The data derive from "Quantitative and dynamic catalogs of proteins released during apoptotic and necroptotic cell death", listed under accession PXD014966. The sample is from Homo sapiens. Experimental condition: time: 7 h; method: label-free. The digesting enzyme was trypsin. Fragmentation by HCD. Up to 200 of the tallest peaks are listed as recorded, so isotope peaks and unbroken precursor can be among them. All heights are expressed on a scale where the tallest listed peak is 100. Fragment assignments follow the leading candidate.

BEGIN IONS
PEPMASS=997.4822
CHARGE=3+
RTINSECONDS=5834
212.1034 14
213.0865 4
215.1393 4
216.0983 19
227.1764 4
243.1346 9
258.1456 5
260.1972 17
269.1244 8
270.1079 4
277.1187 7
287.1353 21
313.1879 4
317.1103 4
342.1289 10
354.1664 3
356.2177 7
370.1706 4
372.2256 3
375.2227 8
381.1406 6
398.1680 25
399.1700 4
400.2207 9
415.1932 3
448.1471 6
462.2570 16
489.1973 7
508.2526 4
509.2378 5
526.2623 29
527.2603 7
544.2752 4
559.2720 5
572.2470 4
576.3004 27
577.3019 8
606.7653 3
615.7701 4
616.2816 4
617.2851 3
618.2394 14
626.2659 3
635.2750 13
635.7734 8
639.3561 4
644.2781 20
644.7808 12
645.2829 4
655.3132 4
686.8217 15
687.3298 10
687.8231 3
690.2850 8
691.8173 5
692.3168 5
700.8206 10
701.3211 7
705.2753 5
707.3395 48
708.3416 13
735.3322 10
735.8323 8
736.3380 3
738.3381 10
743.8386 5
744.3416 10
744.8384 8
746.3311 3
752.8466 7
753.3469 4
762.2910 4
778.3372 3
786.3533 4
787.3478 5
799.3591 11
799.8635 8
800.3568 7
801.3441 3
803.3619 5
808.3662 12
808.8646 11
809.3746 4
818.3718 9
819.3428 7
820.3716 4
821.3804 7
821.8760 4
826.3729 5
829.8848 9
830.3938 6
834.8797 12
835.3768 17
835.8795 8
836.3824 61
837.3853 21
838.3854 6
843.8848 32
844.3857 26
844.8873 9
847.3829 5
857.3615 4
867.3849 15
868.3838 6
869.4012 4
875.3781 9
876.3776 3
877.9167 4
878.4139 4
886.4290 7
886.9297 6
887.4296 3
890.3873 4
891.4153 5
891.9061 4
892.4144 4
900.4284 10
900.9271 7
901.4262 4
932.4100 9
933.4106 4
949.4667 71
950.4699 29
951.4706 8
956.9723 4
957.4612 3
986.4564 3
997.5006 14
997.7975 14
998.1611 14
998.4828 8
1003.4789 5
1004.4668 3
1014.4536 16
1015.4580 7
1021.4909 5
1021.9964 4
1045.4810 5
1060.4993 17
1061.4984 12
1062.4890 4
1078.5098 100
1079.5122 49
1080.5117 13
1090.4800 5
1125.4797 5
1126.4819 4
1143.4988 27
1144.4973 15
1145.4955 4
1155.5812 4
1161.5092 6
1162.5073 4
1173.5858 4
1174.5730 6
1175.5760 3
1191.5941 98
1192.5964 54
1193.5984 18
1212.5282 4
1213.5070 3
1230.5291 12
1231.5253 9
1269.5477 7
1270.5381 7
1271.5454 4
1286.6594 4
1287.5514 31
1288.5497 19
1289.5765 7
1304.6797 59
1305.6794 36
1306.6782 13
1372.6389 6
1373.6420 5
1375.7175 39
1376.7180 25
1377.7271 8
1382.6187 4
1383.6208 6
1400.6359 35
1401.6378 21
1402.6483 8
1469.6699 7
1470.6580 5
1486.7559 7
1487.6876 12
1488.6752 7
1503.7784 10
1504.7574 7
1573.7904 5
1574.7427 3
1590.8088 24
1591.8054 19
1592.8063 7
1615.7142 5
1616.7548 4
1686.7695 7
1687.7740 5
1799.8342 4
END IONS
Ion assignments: 260.1972: y2, 375.2227: y3, 462.2570: y4, 576.3004: y5, 707.3395: y6, 836.3824: y7, 949.4667: y8, 1078.5098: y9, 1191.5941: y10, 1304.6797: y11, 1375.7175: y12, 1503.7784: y13, 1590.8088: y14, 212.1034: b2, 269.1244: b3, 398.1680: b4, 526.2623: b5, 738.3381: b7, 867.3849: b8, 1014.4536: b9, 1143.4988: b10, 572.2470: b10^2+, 1230.5291: b11, 615.7701: b11^2+, 1287.5514: b12, 644.2781: b12^2+, 1400.6359: b13, 700.8206: b13^2+, 744.3416: b14^2+, 1615.7142: b15, 808.3662: b15^2+, 1686.7695: b16, 843.8848: b16^2+, 1799.8342: b17, 900.4284: b17^2+, 956.9723: b18^2+, 1021.4909: b19^2+, 559.2720: y5-NH3, 818.3718: y7-H2O, 1060.4993: y9-H2O, 1173.5858: y10-H2O, 1174.5730: y10-NH3, 1286.6594: y11-H2O, 1486.7559: y13-NH3, 1573.7904: y14-NH3, 381.1406: b4-NH3, 508.2526: b5-H2O, 509.2378: b5-NH3, 1125.4797: b10-H2O, 1212.5282: b11-H2O, 1213.5070: b11-NH3, 606.7653: b11-H2O^2+, 1269.5477: b12-H2O, 635.2750: b12-H2O^2+, 1382.6187: b13-H2O, 691.8173: b13-H2O^2+, 735.3322: b14-H2O^2+, 799.3591: b15-H2O^2+, 834.8797: b16-H2O^2+, 835.3768: b16-NH3^2+, 891.4153: b17-H2O^2+, 891.9061: b17-NH3^2+, 370.1706: a4, 986.4564: a9, 1372.6389: a13, 213.0865: int(PD), 215.1393: int(LE-CO), 216.0983: int(SQ), 227.1764: int(LL), 243.1346: int(LE), 258.1456: int(EK), 277.1187: int(EF), 287.1353: int(SQA), 313.1879: int(QAL), 317.1103: int(NSD), 342.1289: int(PDE), 356.2177: int(LLE), 400.2207: int(ISQA), 448.1471: int(MNSD), 489.1973: int(PDEF), 618.2394: int(PDEFE), 705.2753: int(PDEFES), 399.1700: b4 isotope, 577.3019: y5 isotope, 635.7734: b12-H2O^2+ isotope, 644.7808: b12^2+ isotope, 645.2829: b12^2+ 2nd isotope, 692.3168: b13-H2O^2+ isotope, 701.3211: b13^2+ isotope, 708.3416: y6 isotope, 735.8323: b14-H2O^2+ isotope, 736.3380: b14-H2O^2+ 2nd isotope, 744.8384: b14^2+ isotope, 799.8635: b15-H2O^2+ isotope, 808.8646: b15^2+ isotope, 835.8795: b16-NH3^2+ isotope, 837.3853: y7 isotope, 838.3854: y7 2nd isotope, 844.3857: b16^2+ isotope, 844.8873: b16^2+ 2nd isotope, 868.3838: b8 isotope, 892.4144: b17-NH3^2+ isotope, 900.9271: b17^2+ isotope, 901.4262: b17^2+ 2nd isotope, 950.4699: y8 isotope, 951.4706: y8 2nd isotope, 1015.4580: b9 isotope, 1021.9964: b19^2+ isotope, 1061.4984: y9-H2O isotope, 1079.5122: y9 isotope, 1080.5117: y9 2nd isotope, 1126.4819: b10-H2O isotope, 1144.4973: b10 isotope, 1145.4955: b10 2nd isotope, 1175.5760: y10-NH3 isotope, 1192.5964: y10 isotope, 1193.5984: y10 2nd isotope, 1231.5253: b11 isotope, 1288.5497: b12 isotope, 1305.6794: y11 isotope, 1306.6782: y11 2nd isotope, 1373.6420: a13 isotope, 1376.7180: y12 isotope, 1377.7271: y12 2nd isotope, 1383.6208: b13-H2O isotope, 1401.6378: b13 isotope, 1402.6483: b13 2nd isotope, 1591.8054: y14 isotope, 1592.8063: y14 2nd isotope, 1687.7740: b16 isotope
Best hit: PNGEKPDEFESGISQALLELEMNSDLK (very strong)
PTMs: none; Elemental formula: C128H204N32O48S; Cleavages seen: 23 of 26; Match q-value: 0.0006; Organism: Homo sapiens; Measured neutral mass: 2989.425 Da; Residues the ladder does not order: P1-N2, P6-D7, L26-K27